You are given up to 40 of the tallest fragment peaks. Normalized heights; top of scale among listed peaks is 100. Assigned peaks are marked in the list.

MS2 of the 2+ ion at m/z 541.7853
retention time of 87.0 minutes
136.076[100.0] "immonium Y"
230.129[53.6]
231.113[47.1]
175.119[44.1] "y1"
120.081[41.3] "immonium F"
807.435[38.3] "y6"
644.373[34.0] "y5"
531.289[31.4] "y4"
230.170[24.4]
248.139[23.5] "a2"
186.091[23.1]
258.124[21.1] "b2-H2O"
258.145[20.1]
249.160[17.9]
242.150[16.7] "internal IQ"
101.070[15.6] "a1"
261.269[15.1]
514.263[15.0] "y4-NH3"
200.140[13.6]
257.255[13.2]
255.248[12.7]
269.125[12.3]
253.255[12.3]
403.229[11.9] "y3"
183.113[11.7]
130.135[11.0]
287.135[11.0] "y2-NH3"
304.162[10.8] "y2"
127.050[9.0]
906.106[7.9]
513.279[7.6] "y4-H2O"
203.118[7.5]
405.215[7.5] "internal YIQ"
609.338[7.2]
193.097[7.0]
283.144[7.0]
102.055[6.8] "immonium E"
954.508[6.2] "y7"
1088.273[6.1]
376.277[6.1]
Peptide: QFYIQVER (0.99)
Modified residues: none | Elemental formula: C50H75N13O14 | Calculated monoisotopic mass: 1081.5556 Da | Precursor error: +0.4 ppm | Intensity explained: 56% | Cleavages seen: 7 of 7 | From protein: RNA helicase (MGAL_10B032389, A0A8B6F7Z1) | Taxon: Mytilus galloprovincialis

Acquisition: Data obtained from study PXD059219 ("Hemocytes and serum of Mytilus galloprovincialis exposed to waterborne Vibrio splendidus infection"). The specimen is from Mytilus galloprovincialis. Conditions of this sample: run type: fraction series; material: hemocytes; tmt mix: 5 control and 5 Vibrio splendidus infected pools; fraction: high pH fraction 2. Digestion protease: trypsin. The instrument was LTQ Orbitrap Elite.